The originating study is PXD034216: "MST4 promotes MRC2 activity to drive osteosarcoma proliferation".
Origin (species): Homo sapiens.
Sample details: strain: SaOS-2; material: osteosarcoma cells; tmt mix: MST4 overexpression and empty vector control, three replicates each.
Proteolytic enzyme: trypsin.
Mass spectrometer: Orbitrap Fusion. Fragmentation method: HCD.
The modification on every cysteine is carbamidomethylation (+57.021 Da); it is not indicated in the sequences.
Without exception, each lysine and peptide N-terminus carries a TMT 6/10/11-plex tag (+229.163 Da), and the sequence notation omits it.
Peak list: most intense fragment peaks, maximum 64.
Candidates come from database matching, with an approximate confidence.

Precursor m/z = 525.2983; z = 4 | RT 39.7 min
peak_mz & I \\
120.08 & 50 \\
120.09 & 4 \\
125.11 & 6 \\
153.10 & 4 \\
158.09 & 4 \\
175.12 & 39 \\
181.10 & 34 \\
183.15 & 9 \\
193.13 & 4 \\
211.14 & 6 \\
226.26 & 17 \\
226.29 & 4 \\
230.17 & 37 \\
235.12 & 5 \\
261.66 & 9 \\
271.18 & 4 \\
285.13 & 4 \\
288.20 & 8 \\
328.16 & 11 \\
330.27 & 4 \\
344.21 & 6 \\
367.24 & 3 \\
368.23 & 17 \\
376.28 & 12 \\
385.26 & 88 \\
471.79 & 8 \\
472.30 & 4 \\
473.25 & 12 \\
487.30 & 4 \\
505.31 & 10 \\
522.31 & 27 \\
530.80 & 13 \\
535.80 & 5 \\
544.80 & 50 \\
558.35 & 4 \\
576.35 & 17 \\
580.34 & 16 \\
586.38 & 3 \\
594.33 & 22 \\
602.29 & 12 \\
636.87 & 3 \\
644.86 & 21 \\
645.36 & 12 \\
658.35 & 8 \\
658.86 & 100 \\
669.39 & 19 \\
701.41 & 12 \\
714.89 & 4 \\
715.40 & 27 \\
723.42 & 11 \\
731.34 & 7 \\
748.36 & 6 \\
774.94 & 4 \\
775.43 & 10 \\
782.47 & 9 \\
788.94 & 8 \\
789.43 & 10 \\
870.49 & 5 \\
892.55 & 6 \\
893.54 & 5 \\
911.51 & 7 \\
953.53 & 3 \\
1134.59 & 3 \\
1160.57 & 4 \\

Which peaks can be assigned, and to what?
175.12 y1 +R, 288.20 y2 +L, 385.26 y3 +P, 193.13 y3++, 522.31 y4 +H, 261.66 y4++, 669.39 y5 +F, 782.47 y6 +I, 911.51 y7 +E, 344.21 b1 +N, 473.25 b2 +E, 602.29 b3 +E, 731.34 b4 +E, 544.80 b5++ +K, 594.33 b6++ +V, 658.86 b7++ +E, 715.40 b8++ +I, 788.94 b9++ +F, 158.09 y1-NH3, 271.18 y2-NH3, 367.24 y3-H2O, 368.23 y3-NH3, 535.80 b5-H2O++, 953.53 b12-H2O++, 183.15 internal-PL-CO, 211.14 internal-PL, 235.12 internal-HP, 285.13 internal-FH, 120.08 F immonium, 230.17 whole tag

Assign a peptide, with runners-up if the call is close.
NEEEKVEIFHPLR
P(correct): 99%

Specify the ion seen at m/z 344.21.
The peak at m/z 344.21 is assigned to b1, which represents the first residue (N), charge 1+.